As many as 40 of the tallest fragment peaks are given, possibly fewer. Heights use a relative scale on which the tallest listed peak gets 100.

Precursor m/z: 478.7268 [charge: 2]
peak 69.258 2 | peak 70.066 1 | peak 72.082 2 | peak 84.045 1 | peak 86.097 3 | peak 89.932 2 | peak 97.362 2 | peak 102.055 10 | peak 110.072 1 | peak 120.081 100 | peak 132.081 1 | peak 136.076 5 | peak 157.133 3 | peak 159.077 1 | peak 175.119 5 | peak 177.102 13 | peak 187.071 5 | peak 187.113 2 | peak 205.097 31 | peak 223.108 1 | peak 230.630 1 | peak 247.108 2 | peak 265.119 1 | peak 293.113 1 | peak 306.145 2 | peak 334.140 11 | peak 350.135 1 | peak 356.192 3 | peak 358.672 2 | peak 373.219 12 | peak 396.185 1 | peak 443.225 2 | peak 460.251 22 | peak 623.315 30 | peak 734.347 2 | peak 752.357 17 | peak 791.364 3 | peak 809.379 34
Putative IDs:
1) FGEYSPTR	almost certain
Modified residues: none | Elemental formula: C43H61N11O14 | Theoretical neutral mass: 955.4399 Da | Mass error: -0.9 ppm | Matched intensity: 94% | Bonds covered: 6 of 7 | Observed mass: 955.439 Da | Stretches of unproven order: P6-T7
Fragment annotation: imm. P (70.066) | imm. E-H2O (84.045) | imm. E (102.055) | imm. F (120.081) | imm. Y (136.076) | internal-GE-CO (159.077) | y1 (175.119) | a2 (177.102) | internal-GE (187.071) | b2 (205.097) | y4^2 (230.630) | internal-EY-CO (265.119) | internal-EY (293.113) | a3 (306.145) | b3 (334.140) | internal-GEY (350.135) | y3-NH3 (356.192) | y3 (373.219) | y7-H2O^2 (396.185) | y4-NH3 (443.225) | y4 (460.251) | y5 (623.315) | y6-H2O (734.347) | y6 (752.357) | y7-H2O (791.364) | y7 (809.379)

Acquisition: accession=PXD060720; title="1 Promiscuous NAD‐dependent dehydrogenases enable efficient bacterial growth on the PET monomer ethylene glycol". Derived from Paracoccus denitrificans SD1. Sample conditions: material: cells. The digestion used trypsin. Which instrument and fragmentation? Orbitrap Exploris 480 and HCD.